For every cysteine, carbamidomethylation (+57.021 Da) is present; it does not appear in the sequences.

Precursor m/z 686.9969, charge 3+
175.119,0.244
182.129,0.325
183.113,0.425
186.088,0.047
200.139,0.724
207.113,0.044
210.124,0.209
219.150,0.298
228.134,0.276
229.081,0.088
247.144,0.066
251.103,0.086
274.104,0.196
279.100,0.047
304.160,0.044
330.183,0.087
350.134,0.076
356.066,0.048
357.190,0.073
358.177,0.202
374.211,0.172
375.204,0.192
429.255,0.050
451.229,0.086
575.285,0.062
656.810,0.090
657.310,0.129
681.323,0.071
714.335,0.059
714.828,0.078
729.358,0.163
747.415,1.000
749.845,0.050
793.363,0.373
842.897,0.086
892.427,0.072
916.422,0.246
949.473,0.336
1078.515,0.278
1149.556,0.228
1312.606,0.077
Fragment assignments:
* 175.119 = y1 +R
* 304.160 = y2 +E
* 451.229 = y3 +F
* 747.415 = y6 +PAK
* 374.211 = y6++
* 949.473 = y8 +SD
* 1078.515 = y9 +E
* 1149.556 = y10 +A
* 575.285 = y10++
* 1312.606 = y11 +Y
* 656.810 = y11++
* 714.335 = y12++ +D
* 749.845 = y13++ +A
* 793.363 = y14++ +S
* 842.897 = y15++ +V
* 916.422 = y16++ +F
* 228.134 = b2 +QV
* 375.204 = b3 +F
* 210.124 = b2-H2O
* 357.190 = b3-H2O
* 358.177 = b3-NH3
* 729.358 = b7-H2O
* 892.427 = b8-H2O
* 200.139 = a2
* 681.323 = prec-NH3+++
* 219.150 = int(VF-CO)
* 247.144 = int(VF)
* 251.103 = int(DY-CO)
* 274.104 = int(SAD)
* 279.100 = int(DY)
* 350.134 = int(ADY)
* 657.310 = y11++ M+1
Interpretation: QVFVSADYAESDPAKFER (near certain, 99%)
Monoisotopic mass: 2057.9694 Da
Share of listed intensity explained: 84%
Taxon: Caenorhabditis elegans
Residues whose order the peaks leave open: Q1-V2, S11-D12, P13-K15

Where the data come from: Derived from Caenorhabditis elegans. Experimental condition: material: whole animals, neuronal proteins labelled by TurboID; genotype: pan-neuronal pkc-1(A160E) gain of function; pan-neuronal TurboID; time: young adult; extract: streptavidin-enriched proteins, total peptides. The proteins had been digested by trypsin. Instrument used: Q Exactive HF. Fragmentation used: HCD.